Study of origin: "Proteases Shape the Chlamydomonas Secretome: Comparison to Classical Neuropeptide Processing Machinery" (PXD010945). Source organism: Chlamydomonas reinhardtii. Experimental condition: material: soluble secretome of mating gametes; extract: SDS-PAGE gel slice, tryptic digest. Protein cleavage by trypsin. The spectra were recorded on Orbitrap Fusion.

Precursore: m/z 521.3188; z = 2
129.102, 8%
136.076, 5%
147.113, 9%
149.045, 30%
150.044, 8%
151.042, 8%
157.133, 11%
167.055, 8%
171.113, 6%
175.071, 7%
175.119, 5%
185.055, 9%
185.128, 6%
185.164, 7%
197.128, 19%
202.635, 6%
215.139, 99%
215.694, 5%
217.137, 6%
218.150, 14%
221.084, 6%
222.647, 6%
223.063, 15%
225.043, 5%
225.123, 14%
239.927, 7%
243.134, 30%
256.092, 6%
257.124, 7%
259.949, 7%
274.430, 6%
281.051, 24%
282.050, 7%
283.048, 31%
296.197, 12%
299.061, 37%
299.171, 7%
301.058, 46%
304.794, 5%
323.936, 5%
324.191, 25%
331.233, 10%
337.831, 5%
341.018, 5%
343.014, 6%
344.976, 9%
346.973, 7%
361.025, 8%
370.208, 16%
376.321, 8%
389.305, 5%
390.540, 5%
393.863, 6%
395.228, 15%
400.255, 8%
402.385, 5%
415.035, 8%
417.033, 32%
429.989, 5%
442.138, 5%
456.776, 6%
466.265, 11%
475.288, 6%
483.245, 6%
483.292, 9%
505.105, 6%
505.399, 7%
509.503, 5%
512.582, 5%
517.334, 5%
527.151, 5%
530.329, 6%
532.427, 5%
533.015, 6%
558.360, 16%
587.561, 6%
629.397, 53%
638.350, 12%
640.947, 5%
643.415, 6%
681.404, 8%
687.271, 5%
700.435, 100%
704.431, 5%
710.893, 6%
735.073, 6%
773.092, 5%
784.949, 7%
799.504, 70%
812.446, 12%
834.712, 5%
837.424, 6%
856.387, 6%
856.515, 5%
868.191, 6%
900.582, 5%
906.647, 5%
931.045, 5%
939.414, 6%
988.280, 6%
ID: ELVAANLLAK
Conf.: 0.99
Mods: none | Monoisotopic mass: 1040.6230 Da | Mass error: +0.0 ppm | Share of listed intensity explained: 42% | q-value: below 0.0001 | Protein: Uncharacterized protein (CHLRE_16g684650v5, A8IS88) | Location: 62-71 | Order not shown by the fragments: E1-L2, N6-L7
Fragment assignments:
129.10 → y1-H2O
147.11 → y1
215.14 → a2
218.15 → y2
225.12 → b2-H2O
243.13 → b2
257.12 → internal AAN
299.17 → internal ANL
324.19 → b3-H2O
331.23 → y3
370.21 → internal AANL
395.23 → b4-H2O
400.26 → y8²⁺
466.27 → b5-H2O
558.36 → y5
629.40 → y6
700.44 → y7
799.50 → y8